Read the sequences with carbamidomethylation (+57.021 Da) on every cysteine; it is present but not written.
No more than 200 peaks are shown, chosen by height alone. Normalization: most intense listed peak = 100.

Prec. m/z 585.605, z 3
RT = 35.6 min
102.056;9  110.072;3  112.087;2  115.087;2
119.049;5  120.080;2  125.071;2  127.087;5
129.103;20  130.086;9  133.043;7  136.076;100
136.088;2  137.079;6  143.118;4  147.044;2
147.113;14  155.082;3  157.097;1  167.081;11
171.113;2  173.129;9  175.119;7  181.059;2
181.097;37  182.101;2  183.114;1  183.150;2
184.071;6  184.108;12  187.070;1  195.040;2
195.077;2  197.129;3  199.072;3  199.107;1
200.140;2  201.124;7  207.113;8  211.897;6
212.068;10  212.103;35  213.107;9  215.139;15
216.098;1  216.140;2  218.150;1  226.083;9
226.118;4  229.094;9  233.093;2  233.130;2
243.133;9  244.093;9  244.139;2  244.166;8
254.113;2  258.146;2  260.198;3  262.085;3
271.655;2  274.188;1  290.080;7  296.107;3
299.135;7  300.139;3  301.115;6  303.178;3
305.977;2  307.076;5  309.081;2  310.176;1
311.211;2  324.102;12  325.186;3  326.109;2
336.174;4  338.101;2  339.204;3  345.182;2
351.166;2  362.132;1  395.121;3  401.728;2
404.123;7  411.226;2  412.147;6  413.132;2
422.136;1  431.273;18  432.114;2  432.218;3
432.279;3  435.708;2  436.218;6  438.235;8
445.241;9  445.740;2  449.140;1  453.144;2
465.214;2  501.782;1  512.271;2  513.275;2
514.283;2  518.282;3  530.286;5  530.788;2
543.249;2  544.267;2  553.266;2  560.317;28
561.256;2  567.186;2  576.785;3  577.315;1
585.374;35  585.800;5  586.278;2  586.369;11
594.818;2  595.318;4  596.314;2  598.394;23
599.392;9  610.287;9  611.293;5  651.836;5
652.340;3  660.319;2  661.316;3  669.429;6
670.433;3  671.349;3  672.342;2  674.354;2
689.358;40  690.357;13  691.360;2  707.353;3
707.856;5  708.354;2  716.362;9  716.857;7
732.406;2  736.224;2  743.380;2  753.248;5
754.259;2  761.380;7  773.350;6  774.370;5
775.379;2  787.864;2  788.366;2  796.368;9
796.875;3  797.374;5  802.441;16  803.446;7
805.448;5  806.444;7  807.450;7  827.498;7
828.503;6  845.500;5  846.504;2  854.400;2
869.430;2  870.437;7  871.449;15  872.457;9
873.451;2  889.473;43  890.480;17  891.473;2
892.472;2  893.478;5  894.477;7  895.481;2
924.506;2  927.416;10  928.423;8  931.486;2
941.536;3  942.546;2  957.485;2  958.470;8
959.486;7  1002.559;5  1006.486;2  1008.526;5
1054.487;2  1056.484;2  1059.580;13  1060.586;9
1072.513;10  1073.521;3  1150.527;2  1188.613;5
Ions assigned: 147.113 = y(1), 431.273 = y(4), 560.317 = y(5), 689.358 = y(6), 345.182 = y(6)(2+), 802.441 = y(7), 401.728 = y(7)(2+), 889.473 = y(8), 445.241 = y(8)(2+), 1002.559 = y(9), 501.782 = y(9)(2+), 1059.580 = y(10), 1188.613 = y(11), 594.818 = y(11)(2+), 651.836 = y(12)(2+), 716.362 = y(13)(2+), 796.368 = y(14)(2+), 324.102 = b(2), 453.144 = b(3), 567.186 = b(4), 753.248 = b(6), 129.103 = y(1)-H2O, 130.086 = y(1)-NH3, 271.655 = y(5)-H2O(2+), 671.349 = y(6)-H2O, 336.174 = y(6)-H2O(2+), 707.353 = y(13)-H2O(2+), 787.864 = y(14)-NH3(2+), 736.224 = b(6)-NH3, 296.107 = a(2), 143.118 = internal GL-CO, 171.113 = internal GL, 173.129 = internal LS-CO, 183.114 = internal LS-H2O, 187.070 = internal EG, 201.124 = internal LS, 215.139 = internal LE-CO, 216.098 = internal EN-CO, 226.083 = internal EN-H2O, 243.133 = internal LE, 244.093 = internal EN, 258.146 = internal GLS, 262.085 = internal CE-CO, 290.080 = internal CE, 301.115 = internal NEG, 404.123 = internal CEN, 102.056 = imm E, 112.087 = imm R-NH3, 133.043 = imm C(cam), 136.076 = imm Y, 137.079 = imm Y iso1, 216.140 = internal LE-CO iso1, 244.139 = internal LE iso1, 432.279 = y(4) iso1, 445.740 = y(8)(2+) iso1, 652.340 = y(12)(2+) iso1, 690.357 = y(6) iso1, 691.360 = y(6) iso2, 716.857 = y(13)(2+) iso1, 754.259 = b(6) iso1, 788.366 = y(14)-NH3(2+) iso1, 796.875 = y(14)(2+) iso1, 797.374 = y(14)(2+) iso2, 803.446 = y(7) iso1, 890.480 = y(8) iso1, 1060.586 = y(10) iso1
Proposed peptides:
1. YCENEGLSLEEGARK [99%]
Modifications: only the fixed ones | Molecular formula: C72H115N21O28S | Theoretical neutral mass: 1753.7941 Da | Intensity explained: 48% | Backbone bonds with an ion: 12 of 14 | Protein match: tRNA(Ile)-lysidine synthase (tilS, Q181G3) | Neutral mass: 1753.793 Da | Order not shown by the fragments: G12-R14

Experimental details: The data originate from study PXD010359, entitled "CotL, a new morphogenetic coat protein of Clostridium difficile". Sample from Clostridioides difficile 630. Recorded for this sample: strain: 630; material: spores; extract: total spore proteins, urea 8 M. The sample was digested using trypsin. Precursors were fragmented using HCD; instrument: Q Exactive HF.